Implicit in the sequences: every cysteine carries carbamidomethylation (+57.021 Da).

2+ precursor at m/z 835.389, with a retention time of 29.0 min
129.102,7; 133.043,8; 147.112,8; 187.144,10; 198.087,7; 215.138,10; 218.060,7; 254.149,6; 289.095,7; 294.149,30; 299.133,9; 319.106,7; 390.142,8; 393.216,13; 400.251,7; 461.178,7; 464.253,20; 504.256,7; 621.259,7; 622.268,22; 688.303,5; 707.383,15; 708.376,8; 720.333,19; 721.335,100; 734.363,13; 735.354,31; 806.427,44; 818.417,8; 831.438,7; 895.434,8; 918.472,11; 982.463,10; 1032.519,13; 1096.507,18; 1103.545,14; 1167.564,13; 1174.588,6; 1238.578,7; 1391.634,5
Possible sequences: {"ITGCAANSGM[Oxidation]NIAVM[Oxidation]K": "high, 99%"}
Modified residues: oxidation on M10 and oxidation on M15; Monoisotopic mass: 1668.7633 Da; Cleavages seen: 10 of 15; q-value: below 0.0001; From protein: C1q domain-containing protein (LOC127368403, A0A8C4E9R9); Taxon: Dicentrarchus labrax
Interpreted peaks: 129.102 [y(1)-H2O], 133.043 [immonium C(cam)], 147.112 [y(1)], 187.144 [a(2)], 215.138 [b(2)], 254.149 [b(3)-H2O], 289.095 [int GCA], 294.149 [y(2)], 319.106 [int TGC], 390.142 [int TGCA], 393.216 [y(3)], 400.251 [y(4)-CH4SO], 464.253 [y(4)], 688.303 [b(7)], 831.438 [y(8)-CH4SO], 895.434 [y(8)], 918.472 [y(9)-CH4SO], 982.463 [y(9)], 1096.507 [y(10)], 1103.545 [y(11)-CH4SO], 1167.564 [y(11)], 1174.588 [y(12)-CH4SO], 1238.578 [y(12)], 1391.634 [y(14)-CH4SO]

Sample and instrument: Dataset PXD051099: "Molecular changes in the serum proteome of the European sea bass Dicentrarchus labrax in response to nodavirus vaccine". Species sampled: Dicentrarchus labrax. enzyme=trypsin. Acquired on Orbitrap Exploris 480.